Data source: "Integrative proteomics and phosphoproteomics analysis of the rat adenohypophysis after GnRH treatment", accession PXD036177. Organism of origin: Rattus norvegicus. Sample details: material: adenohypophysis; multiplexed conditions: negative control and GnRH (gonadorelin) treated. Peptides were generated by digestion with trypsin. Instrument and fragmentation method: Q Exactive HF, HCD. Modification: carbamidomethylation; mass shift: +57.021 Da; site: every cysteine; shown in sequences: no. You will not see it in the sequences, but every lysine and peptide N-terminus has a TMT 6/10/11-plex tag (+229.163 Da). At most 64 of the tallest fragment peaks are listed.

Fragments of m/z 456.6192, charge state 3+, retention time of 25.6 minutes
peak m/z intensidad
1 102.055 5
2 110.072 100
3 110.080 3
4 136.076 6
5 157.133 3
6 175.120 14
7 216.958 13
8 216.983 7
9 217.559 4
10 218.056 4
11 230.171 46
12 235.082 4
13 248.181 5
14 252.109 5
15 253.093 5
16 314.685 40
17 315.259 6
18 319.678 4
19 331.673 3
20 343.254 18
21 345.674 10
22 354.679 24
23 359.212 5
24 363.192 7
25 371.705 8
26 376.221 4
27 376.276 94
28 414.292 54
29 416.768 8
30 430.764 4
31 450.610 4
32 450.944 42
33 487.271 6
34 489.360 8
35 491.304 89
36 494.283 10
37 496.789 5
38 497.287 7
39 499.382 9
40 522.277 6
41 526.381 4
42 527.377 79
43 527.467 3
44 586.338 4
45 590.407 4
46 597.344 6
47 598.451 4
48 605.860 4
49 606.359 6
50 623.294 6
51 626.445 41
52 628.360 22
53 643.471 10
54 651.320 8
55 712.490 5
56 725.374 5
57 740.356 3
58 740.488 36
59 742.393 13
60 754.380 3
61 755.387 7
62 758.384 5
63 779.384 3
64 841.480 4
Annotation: imm(H) at 110.072; y1 at 376.276; y2 at 491.304; b3 at 527.377; b2 at 414.292; cleaved tag at 230.171; p-NH3+++ at 450.944; b4 at 626.445; y3++ at 314.685; b5 at 740.488; y3 at 628.360; b1 at 343.254; a3 at 499.382; y4++ at 371.705; y4-NH3++ at 363.192; a1 at 315.259; internal NH at 252.109; b7++ at 496.789; internal HD at 253.093; y4-NH3 at 725.374; a5 at 712.490; a4 at 598.451; y5 at 841.480; b6-NH3++ at 430.764
Shortlist:
  IAIVNHDK (prob. 99%)
Mods: only the fixed ones | Chemical formula: C56[13C]8H108N14[15N]2O16 | Calculated mass: 1366.8338 Da | Error: +1.4 ppm | From protein: ATP-binding cassette sub-family E member 1 (Abce1, A6IYH8) | Protein's organism: Rattus norvegicus | Precursor neutral mass: 1366.836 Da